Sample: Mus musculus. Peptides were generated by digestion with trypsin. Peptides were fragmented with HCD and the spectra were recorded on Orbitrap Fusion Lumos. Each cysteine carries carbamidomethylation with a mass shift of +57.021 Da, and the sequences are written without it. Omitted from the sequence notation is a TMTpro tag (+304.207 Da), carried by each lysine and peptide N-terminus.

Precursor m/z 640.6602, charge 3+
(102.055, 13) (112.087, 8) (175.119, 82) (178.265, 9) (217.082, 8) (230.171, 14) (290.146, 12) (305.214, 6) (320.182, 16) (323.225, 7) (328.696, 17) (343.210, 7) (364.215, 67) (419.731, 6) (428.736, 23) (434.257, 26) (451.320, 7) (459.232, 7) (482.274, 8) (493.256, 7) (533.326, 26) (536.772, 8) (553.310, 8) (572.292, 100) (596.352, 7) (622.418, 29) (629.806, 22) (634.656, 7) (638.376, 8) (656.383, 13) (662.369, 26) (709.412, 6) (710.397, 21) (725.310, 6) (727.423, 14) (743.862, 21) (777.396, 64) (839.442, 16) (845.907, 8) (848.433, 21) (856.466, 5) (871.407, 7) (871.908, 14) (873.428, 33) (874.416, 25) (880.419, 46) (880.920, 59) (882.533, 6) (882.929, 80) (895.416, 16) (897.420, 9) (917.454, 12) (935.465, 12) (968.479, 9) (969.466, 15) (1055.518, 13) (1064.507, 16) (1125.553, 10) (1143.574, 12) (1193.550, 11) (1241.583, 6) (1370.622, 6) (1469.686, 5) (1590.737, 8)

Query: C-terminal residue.
Arginine, i.e. R.

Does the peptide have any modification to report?
No, there is none to report.

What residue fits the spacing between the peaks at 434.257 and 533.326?
For a gap of 99.069, the match is valine (V), with residue mass 99.068.

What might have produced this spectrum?
EVEDASEEAPLRDR (prob. 99%)

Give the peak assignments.
572.292 -> y10++; 175.119 -> y1; 364.215 -> y6++; 777.396 -> b4; 873.428 -> b13++; 434.257 -> b1; 533.326 -> b2; 662.369 -> b3; 428.736 -> y7++; 629.806 -> y11++; 848.433 -> b5; 743.862 -> y13++; 710.397 -> y6-NH3; 328.696 -> y5++; 839.442 -> y7-NH3; 1064.507 -> b7; 320.182 -> y5-NH3++; 727.423 -> y6; 102.055 -> E immonium; 656.383 -> y5; 1055.518 -> y9-NH3; 935.465 -> b6; 290.146 -> y2; 1143.574 -> y10; 917.454 -> b6-H2O; 1193.550 -> b8; 968.479 -> y8-NH3; 482.274 -> internal PLRD; 638.376 -> y5-H2O; 112.087 -> R-NH3 immonium; 217.082 -> internal SE; 536.772 -> y9++; 634.656 -> precursor-H2O+++; 493.256 -> y8++; 1370.622 -> y12-NH3; 305.214 -> tag ion; 1241.583 -> y11-NH3; 419.731 -> y7-H2O++; 709.412 -> y6-H2O; 1469.686 -> y13-NH3; 856.466 -> y7